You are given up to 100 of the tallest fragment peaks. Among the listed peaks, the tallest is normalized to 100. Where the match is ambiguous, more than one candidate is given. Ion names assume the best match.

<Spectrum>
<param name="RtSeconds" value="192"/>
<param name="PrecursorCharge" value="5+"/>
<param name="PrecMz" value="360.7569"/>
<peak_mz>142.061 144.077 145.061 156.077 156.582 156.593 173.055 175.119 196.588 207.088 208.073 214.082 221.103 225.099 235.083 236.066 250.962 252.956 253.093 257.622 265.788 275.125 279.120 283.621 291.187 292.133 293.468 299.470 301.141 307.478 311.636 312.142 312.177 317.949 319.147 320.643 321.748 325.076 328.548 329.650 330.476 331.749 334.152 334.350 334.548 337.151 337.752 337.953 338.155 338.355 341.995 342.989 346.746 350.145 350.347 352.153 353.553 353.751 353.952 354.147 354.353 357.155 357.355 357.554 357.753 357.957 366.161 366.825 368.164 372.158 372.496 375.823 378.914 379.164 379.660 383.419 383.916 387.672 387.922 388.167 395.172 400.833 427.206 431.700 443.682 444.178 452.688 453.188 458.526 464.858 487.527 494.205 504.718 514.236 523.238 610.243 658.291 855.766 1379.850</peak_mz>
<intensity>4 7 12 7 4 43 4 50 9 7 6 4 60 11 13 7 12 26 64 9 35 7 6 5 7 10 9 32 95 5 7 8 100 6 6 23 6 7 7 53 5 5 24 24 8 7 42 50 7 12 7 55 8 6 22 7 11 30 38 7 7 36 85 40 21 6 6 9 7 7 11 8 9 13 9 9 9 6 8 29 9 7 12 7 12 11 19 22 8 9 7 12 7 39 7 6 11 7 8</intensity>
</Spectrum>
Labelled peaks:
m/z 175.119: y1 +R
m/z 312.177: y2 +H
m/z 156.593: y2(2+)
m/z 427.206: y3 +D
m/z 514.236: y4 +S
m/z 257.622: y4(2+)
m/z 301.141: y5(2+) +S
m/z 658.291: y6 +G
m/z 329.650: y6(2+)
m/z 265.788: y7(3+) +H
m/z 299.470: y8(3+) +T
m/z 337.752: y14(5+)
m/z 253.093: b2 +DH
m/z 388.167: b6(2+)
m/z 452.688: b7(2+) +E
m/z 458.526: b12(3+)
m/z 292.133: y5-H2O(2+)
m/z 320.643: y6-H2O(2+)
m/z 504.718: y9-NH3(2+)
m/z 235.083: b2-H2O
m/z 379.164: b6-H2O(2+)
m/z 443.682: b7-H2O(2+)
m/z 444.178: b7-NH3(2+)
m/z 494.205: b8-H2O(2+)
m/z 225.099: a2
m/z 357.155: precursor-H2O(5+)
m/z 357.355: precursor-NH3(5+)
m/z 145.061: internal-GS
m/z 523.238: internal-NHRD
m/z 337.953: y14(5+) 13C
m/z 338.155: y14(5+) 13C2
m/z 338.355: y14(5+) 13C3
m/z 357.554: precursor-NH3(5+) 13C
m/z 357.753: precursor-NH3(5+) 13C2
m/z 357.957: precursor-NH3(5+) 13C3
m/z 453.188: b7(2+) 13C
Suggested sequence: DHNHRDETHGSSDHR
Reliability: very high, 99%
Could also be: none in contention
Theoretical neutral mass: 1798.7480 Da; Mass error: +0.1 ppm; Share of listed intensity explained: 61%; Protein match: Voltage-dependent L-type calcium channel subunit beta-2 (CACNB2, Q08289); Species: Homo sapiens; Residues whose order the peaks leave open: N3-D6

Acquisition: The sample under study is from Homo sapiens. The digestion used trypsin. Precursor fragmentation: HCD.